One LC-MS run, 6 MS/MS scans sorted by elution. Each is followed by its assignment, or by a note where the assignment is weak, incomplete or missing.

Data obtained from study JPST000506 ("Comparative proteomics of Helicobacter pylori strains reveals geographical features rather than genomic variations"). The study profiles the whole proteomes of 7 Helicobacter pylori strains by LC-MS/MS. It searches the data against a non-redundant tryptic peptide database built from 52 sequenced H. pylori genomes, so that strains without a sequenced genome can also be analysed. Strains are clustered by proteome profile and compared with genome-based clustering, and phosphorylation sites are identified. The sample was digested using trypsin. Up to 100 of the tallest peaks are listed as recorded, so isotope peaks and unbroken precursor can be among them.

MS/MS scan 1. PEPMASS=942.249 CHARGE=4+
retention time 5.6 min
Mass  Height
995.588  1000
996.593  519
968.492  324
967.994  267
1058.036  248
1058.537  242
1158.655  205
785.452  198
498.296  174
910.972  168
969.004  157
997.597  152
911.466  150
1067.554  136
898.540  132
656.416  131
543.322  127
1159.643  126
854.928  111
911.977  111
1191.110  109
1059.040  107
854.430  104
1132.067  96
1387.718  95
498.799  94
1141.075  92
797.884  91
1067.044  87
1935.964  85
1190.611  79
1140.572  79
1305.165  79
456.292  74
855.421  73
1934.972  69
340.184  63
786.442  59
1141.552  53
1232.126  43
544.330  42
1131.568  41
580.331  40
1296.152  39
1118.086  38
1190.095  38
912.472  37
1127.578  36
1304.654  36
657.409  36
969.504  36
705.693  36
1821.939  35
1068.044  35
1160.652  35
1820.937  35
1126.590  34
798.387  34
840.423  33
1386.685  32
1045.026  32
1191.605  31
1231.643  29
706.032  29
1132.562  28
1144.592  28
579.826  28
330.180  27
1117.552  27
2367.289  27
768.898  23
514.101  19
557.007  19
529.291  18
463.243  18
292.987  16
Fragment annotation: 456.292 = y4, 543.322 = y5, 656.416 = y6, 785.452 = y7, 898.540 = y8, 995.588 = y9, 498.296 = y9²⁺, 1158.655 = y10, 579.826 = y10²⁺, 797.884 = b13²⁺, 854.430 = b14²⁺, 1820.937 = b15, 910.972 = b15²⁺, 1934.972 = b16, 967.994 = b16²⁺, 1067.044 = b18²⁺, 1140.572 = b19²⁺, 1190.095 = b20²⁺, 1304.654 = b22²⁺, 1058.036 = b18-H2O²⁺, 1131.568 = b19-H2O²⁺, 1132.067 = b19-NH3²⁺, 1231.643 = b21-H2O²⁺, 1232.126 = b21-NH3²⁺, 1296.152 = b22-NH3²⁺, 340.184 = internal-PIE, 498.799 = y9²⁺ iso1, 580.331 = y10²⁺ iso1, 798.387 = b13²⁺ iso1, 854.928 = b14²⁺ iso1, 911.466 = b15²⁺ iso1, 968.492 = b16²⁺ iso1, 996.593 = y9 iso1, 997.597 = y9 iso2, 1058.537 = b18-H2O²⁺ iso1, 1059.040 = b18-H2O²⁺ iso2, 1067.554 = b18²⁺ iso1, 1132.562 = b19-NH3²⁺ iso1, 1141.075 = b19²⁺ iso1, 1305.165 = b22²⁺ iso1, 1821.939 = b15 iso1, 1935.964 = b16 iso1
Proposed peptides:
* LLAE(cam)AFDHFVEHQLINPTFVTQYPIEISPLAR - speculative
* LLAEAFDH(cam)FVEHQLINPTFVTQYPIEISPLAR - speculative
* LLAEAFDHFVEH(cam)QLINPTFVTQYPIEISPLAR - speculative
* (cam)-LLAEAFDHFVEHQLINPTFVTQYPIEISPLAR - speculative
Too few site-determining ions to place the modification firmly.

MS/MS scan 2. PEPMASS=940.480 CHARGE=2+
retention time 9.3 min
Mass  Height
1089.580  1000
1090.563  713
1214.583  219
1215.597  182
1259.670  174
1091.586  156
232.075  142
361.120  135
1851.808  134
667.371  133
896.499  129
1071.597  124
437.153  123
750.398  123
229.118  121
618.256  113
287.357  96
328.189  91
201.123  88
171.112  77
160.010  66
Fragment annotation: 750.398 = y6, 1089.580 = y9, 1259.670 = y11, 232.075 = b2, 361.120 = b3, 328.189 = internal-VLD
Proposed peptides:
* AC(cam)EFLGIPLEVLDFQ(deam)K - fair

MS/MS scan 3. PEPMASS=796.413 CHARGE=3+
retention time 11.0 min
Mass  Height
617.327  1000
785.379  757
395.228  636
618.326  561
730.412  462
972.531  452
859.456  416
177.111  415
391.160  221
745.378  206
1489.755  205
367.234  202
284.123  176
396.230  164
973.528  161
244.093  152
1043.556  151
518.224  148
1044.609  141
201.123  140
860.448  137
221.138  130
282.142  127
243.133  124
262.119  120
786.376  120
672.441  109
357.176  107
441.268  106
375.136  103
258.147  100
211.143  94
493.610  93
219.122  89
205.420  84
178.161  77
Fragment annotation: 617.327 = y6, 730.412 = y7, 859.456 = y8, 972.531 = y9, 1043.556 = y10, 1489.755 = y14, 745.378 = y14²⁺, 282.142 = b3, 395.228 = b4, 785.379 = b7, 201.123 = y2-NH3, 367.234 = a4, 211.143 = internal-IP, 243.133 = internal-EI, 244.093 = internal-NE, 262.119 = internal-FN, 284.123 = internal-PAD, 357.176 = internal-NEI, 391.160 = internal-FNE, 518.224 = internal-PADYA, 396.230 = b4 iso1, 618.326 = y6 iso1, 786.376 = b7 iso1, 973.528 = y9 iso1
Proposed peptides:
* LN(-nh3)AIFNEIPADYAIELPSTNAK - tentative

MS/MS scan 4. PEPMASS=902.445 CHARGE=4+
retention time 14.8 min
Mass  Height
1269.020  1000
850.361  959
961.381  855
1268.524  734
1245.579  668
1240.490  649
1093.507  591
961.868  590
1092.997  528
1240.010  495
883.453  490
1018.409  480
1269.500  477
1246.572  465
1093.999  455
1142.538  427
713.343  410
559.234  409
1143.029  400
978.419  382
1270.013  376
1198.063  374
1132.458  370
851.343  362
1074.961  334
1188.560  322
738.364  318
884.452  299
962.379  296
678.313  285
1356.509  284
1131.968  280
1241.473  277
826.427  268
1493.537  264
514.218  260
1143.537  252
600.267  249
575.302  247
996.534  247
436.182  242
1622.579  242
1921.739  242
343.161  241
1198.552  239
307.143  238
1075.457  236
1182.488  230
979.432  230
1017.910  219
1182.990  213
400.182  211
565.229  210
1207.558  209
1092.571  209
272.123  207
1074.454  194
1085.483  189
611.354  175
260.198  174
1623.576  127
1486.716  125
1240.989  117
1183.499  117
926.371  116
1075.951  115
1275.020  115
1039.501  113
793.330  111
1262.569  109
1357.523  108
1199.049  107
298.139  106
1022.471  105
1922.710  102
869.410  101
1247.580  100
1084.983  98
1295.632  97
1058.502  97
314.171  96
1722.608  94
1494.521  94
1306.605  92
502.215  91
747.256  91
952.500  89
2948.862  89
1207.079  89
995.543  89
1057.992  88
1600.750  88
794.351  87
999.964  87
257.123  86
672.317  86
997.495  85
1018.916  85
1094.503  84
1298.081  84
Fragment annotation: 307.143 = y2, 436.182 = y3, 565.229 = y4, 678.313 = y5, 793.330 = y6, 850.361 = y7, 978.419 = y8, 1188.560 = y10, 1245.579 = y11, 1486.716 = y13, 1092.997 = y19²⁺, 1142.538 = y20²⁺, 272.123 = b3, 400.182 = b4, 600.267 = b6, 713.343 = b7, 826.427 = b8, 883.453 = b9, 996.534 = b10, 961.381 = y8-NH3, 1198.063 = y21-NH3²⁺, 314.171 = internal-AEI, 884.452 = b9 iso1, 962.379 = y8-NH3 iso1, 1093.507 = y19²⁺ iso1, 1246.572 = y11 iso1, 1247.580 = y11 iso2
Proposed peptides:
* AEAQAEILGLAQQVANNFHS(fo)IQGPIQGDLEEC(cam)K - fair

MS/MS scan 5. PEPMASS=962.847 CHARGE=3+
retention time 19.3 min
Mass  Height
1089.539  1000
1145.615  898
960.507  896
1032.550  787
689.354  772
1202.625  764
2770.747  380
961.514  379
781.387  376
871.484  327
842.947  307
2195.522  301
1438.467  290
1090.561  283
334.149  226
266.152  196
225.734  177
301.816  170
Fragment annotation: 689.354 = y6, 960.507 = y9, 1089.539 = y10, 1202.625 = y11, 1032.550 = b9, 1145.615 = b10, 842.947 = b15²⁺, 1090.561 = b20-H2O²⁺, 961.514 = y9 iso1
Proposed peptides:
* DAVSK(cam)VDFILPSLNQLEGTITNIEGR - speculative
* (cam)-DAVSKVDFILPSLNQLEGTITNIEGR - speculative
* D(cam)AVSKVDFILPSLNQLEGTITNIEGR - speculative
* DAVSKVD(cam)FILPSLNQLEGTITNIEGR - speculative
Too few site-determining ions to place the modification firmly.

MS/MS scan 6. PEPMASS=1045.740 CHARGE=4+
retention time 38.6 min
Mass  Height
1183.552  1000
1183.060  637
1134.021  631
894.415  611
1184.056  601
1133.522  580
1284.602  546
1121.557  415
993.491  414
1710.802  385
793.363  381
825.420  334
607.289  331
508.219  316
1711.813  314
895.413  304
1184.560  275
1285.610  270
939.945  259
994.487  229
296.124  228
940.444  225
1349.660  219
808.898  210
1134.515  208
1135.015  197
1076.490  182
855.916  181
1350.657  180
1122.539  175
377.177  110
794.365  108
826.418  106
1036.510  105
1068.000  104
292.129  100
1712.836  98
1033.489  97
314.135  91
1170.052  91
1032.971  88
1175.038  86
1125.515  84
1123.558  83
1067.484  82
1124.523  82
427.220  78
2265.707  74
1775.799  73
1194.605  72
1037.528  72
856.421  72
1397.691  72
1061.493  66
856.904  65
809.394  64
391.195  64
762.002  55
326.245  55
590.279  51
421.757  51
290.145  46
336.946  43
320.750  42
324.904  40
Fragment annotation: 290.145 = y2, 377.177 = y3, 508.219 = y4, 607.289 = y5, 793.363 = y6, 894.415 = y7, 993.491 = y8, 1121.557 = y9, 1284.602 = y10, 1397.691 = y11, 1710.802 = y14, 855.916 = y14²⁺, 825.420 = b7, 1036.510 = b9, 1076.490 = b17-NH3²⁺, 292.129 = internal-YQ, 296.124 = internal-PES-H2O, 314.135 = internal-PES, 391.195 = internal-YQV, 427.220 = internal-PESL, 590.279 = internal-PESLY, 794.365 = y6 iso1, 826.418 = b7 iso1, 856.421 = y14²⁺ iso1, 895.413 = y7 iso1, 994.487 = y8 iso1, 1285.610 = y10 iso1, 1711.813 = y14 iso1
Proposed peptides:
* RDPQTNLPNHDM(ox)VWDFWSNVPESLYQVTWVMSDR at M+1 - good
Monoisotopic mass: 4177.9051 Da; From protein: Catalase (katA, P77872); Protein positions: 151-184